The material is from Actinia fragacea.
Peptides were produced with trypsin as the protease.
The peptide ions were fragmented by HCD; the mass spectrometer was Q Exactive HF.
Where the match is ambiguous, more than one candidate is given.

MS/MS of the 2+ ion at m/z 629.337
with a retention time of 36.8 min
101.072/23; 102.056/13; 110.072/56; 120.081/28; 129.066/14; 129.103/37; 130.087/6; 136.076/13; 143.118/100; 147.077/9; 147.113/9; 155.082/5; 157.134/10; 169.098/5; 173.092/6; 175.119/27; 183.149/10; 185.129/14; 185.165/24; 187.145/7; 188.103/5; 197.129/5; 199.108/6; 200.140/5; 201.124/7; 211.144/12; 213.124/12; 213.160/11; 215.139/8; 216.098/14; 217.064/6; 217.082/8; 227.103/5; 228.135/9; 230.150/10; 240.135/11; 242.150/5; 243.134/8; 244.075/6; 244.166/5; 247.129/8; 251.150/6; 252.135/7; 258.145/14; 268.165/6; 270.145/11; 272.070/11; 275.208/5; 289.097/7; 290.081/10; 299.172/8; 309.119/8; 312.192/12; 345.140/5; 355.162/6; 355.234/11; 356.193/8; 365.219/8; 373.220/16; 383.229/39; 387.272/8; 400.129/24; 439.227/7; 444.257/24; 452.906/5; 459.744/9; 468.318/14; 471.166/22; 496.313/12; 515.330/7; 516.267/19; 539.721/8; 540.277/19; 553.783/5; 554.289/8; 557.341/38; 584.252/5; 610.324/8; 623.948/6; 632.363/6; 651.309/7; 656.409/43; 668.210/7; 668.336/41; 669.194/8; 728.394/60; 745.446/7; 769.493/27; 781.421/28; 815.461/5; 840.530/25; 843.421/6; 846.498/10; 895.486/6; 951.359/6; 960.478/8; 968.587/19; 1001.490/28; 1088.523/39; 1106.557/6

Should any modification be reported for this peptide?
Yes. On the peptide: carbamidomethylation on C2.

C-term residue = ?
Arginine (R).

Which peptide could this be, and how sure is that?
#1 EC(cam)QALVLAPTR (99%)

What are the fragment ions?
101.07 = imm. Q, 102.06 = a1, 175.12 = y1, 252.14 = int APT-18, 270.15 = int APT, 272.07 = b2-18, 290.08 = b2, 356.19 = y3-17, 373.22 = y3, 383.23 = int LAPT, 400.13 = b3-18, 444.26 = y4, 471.17 = b4-18, 557.34 = y5, 584.25 = b5-18, 656.41 = y6, 769.49 = y7, 840.53 = y8, 968.59 = y9
Probably mixed in: VIEKPAGEAFTLEDIKK, charge 3, m/z 630.02; its peaks: 147.11 = y1, 213.16 = b2, 275.21 = y2, 632.36 = y5, 745.45 = y6, 846.50 = y7, 895.49 = b9